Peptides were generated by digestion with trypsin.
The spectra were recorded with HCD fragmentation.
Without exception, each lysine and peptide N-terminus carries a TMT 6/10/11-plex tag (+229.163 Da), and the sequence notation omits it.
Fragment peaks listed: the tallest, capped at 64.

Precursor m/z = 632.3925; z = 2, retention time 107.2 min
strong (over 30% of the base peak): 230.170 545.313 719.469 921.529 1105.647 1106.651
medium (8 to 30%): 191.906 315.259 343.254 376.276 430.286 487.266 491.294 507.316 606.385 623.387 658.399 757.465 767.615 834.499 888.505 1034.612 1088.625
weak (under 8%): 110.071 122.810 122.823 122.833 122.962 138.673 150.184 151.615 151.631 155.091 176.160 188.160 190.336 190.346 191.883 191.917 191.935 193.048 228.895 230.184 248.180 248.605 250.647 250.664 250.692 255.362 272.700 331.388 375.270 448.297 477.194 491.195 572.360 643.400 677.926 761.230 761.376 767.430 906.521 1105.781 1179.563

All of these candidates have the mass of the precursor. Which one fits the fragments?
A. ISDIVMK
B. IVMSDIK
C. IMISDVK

Option A. Count the b and y ions that match: 12 for A, 4 for B and 4 for C.

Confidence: high, 99%
Explained peaks: 230.17 (tag ion), 315.26 (a1), 343.25 (b1), 376.28 (y1), 430.29 (b2), 507.32 (y2), 545.31 (b3), 606.39 (y3), 623.39 (p-H2O²⁺), 658.40 (b4), 719.47 (y4), 757.47 (b5), 834.50 (y5), 888.51 (b6), 921.53 (y6)